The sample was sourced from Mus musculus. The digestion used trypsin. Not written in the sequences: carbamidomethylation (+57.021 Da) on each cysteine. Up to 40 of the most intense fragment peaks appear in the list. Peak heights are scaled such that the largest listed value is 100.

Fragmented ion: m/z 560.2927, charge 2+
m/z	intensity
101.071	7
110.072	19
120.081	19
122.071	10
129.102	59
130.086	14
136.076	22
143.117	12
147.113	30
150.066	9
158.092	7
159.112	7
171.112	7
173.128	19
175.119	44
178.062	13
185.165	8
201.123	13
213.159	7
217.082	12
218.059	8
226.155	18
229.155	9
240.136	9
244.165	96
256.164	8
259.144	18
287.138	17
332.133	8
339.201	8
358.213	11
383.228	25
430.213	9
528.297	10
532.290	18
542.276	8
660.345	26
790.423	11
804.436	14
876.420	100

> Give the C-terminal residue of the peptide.
Lysine, symbol K.

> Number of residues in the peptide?
9 residues in total.

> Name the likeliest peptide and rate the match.
- TDLFQRDPK (99%)

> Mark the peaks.
147.11 -> y1 | 244.17 -> y2 | 790.42 -> y6 | 217.08 -> b2 | 876.42 -> b7 | 129.10 -> y1-H2O | 130.09 -> y1-NH3 | 226.16 -> y2-H2O | 101.07 -> imm Q | 120.08 -> imm F

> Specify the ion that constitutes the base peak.
It is b7 at m/z 876.420: the first 7 residues (TDLFQRD), charge 1+.